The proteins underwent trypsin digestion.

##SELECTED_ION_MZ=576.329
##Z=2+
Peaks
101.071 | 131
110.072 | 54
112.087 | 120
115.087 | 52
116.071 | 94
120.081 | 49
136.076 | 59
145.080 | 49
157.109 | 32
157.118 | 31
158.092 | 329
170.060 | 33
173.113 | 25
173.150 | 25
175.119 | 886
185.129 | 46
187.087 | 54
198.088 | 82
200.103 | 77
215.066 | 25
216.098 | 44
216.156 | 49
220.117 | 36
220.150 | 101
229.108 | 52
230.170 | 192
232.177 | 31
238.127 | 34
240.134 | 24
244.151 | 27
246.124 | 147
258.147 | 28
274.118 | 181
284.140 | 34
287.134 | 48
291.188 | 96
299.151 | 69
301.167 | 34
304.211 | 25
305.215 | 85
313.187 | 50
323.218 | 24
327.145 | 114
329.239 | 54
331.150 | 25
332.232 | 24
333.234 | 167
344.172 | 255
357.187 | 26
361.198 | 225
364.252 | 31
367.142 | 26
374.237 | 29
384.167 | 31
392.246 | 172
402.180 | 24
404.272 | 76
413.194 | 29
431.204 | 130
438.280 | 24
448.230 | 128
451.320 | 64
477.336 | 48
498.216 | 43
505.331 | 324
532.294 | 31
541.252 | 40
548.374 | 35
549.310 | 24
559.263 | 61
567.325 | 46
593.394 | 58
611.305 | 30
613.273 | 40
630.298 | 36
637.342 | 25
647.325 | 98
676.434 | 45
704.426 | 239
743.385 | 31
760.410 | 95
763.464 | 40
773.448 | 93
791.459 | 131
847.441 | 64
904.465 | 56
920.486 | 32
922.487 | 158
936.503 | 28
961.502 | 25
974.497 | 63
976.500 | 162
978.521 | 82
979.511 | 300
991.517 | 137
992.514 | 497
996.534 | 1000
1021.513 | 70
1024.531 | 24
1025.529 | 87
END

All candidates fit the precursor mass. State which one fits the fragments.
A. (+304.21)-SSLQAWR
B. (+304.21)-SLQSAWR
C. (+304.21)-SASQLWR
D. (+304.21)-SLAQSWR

Answer: D, (+304.21)-SLAQSWR. A count of matched b and y ions gives 5 for A, 7 for B, 5 for C and 9 for D.

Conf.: probable
Identified fragments:
| m/z | ion |
|---|---|
| 101.071 | immonium Q |
| 112.087 | immonium R-NH3 |
| 157.109 | y1-H2O |
| 158.092 | y1-NH3 |
| 175.119 | y1 |
| 287.134 | internal-AQS |
| 305.215 | cleaved tag |
| 313.187 | internal-LAQ |
| 344.172 | y2-NH3 |
| 361.198 | y2 |
| 364.252 | a1 |
| 384.167 | internal-QSW-H2O |
| 392.246 | b1 |
| 402.180 | internal-QSW |
| 431.204 | y3-NH3 |
| 448.230 | y3 |
| 477.336 | a2 |
| 505.331 | b2 |
| 548.374 | a3 |
| 559.263 | y4-NH3 |
| 567.325 | parent-H2O++ |
| 630.298 | y5-NH3 |
| 647.325 | y5 |
| 676.434 | a4 |
| 704.426 | b4 |
| 743.385 | y6-NH3 |
| 760.410 | y6 |
| 763.464 | a5 |
| 773.448 | b5-H2O |
| 791.459 | b5 |